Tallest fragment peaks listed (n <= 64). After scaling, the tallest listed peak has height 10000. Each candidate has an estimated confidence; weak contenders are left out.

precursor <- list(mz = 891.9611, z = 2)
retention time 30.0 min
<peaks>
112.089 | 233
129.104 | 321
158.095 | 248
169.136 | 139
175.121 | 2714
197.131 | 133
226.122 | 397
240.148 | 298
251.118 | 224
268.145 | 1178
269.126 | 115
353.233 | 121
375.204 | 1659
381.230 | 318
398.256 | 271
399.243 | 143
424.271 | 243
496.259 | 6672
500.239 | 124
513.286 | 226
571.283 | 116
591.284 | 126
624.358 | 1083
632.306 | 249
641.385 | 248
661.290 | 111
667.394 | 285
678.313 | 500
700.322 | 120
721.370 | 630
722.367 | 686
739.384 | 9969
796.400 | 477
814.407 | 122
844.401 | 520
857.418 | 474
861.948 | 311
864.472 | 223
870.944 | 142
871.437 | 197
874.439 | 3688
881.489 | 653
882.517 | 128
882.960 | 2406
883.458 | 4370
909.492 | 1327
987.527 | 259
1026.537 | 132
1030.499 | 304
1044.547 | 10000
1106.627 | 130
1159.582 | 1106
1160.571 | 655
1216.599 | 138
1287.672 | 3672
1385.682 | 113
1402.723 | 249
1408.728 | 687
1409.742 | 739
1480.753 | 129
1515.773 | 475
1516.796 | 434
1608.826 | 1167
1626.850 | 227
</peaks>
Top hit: (-17.03)-QRLDKDGIPVSSEAER
Reliability: secure, 99%
Elemental formula: C74H123N23O28; Matched intensity: 85%; From protein: Endoplasmic reticulum-Golgi intermediate compartment protein 3 (ERGIC3, Q9Y282); Neutral mass: 1781.908 Da; Residues whose order the peaks leave open: Q1-R2, P9-V10, S12-E13, A14-E15
Fragment assignments:
<peaks>
112.089 | 233 immonium R-NH3
129.104 | 321 none
158.095 | 248 y1-NH3
169.136 | 139 int PV-CO
175.121 | 2714 y1
197.131 | 133 int PV
226.122 | 397 none
240.148 | 298 a2
251.118 | 224 b2-NH3
268.145 | 1178 b2
269.126 | 115 none
353.233 | 121 a3
375.204 | 1659 y3
381.230 | 318 b3
398.256 | 271 none
399.243 | 143 none
424.271 | 243 none
496.259 | 6672 b4
500.239 | 124 int PVSSE
513.286 | 226 none
571.283 | 116 y11-H2O(2+)
591.284 | 126 y5
624.358 | 1083 b5
632.306 | 249 none
641.385 | 248 none
661.290 | 111 y6-NH3
667.394 | 285 none
678.313 | 500 y6
700.322 | 120 none
721.370 | 630 b6-H2O
722.367 | 686 none
739.384 | 9969 b6
796.400 | 477 b7
814.407 | 122 none
844.401 | 520 none
857.418 | 474 y8-NH3
861.948 | 311 none
864.472 | 223 none
870.944 | 142 none
871.437 | 197 none
874.439 | 3688 y8
881.489 | 653 none
882.517 | 128 none
882.960 | 2406 p-H2O(2+)
883.458 | 4370 p-NH3(2+)
909.492 | 1327 b8
987.527 | 259 y9
1026.537 | 132 y10-H2O
1030.499 | 304 none
1044.547 | 10000 y10
1106.627 | 130 none
1159.582 | 1106 y11
1160.571 | 655 none
1216.599 | 138 none
1287.672 | 3672 y12
1385.682 | 113 y13-NH3
1402.723 | 249 none
1408.728 | 687 b13
1409.742 | 739 b13 13C
1480.753 | 129 none
1515.773 | 475 none
1516.796 | 434 none
1608.826 | 1167 none
1626.850 | 227 none
</peaks>

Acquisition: The sample is from Homo sapiens. Proteolysis: trypsin. Fragmentation = HCD.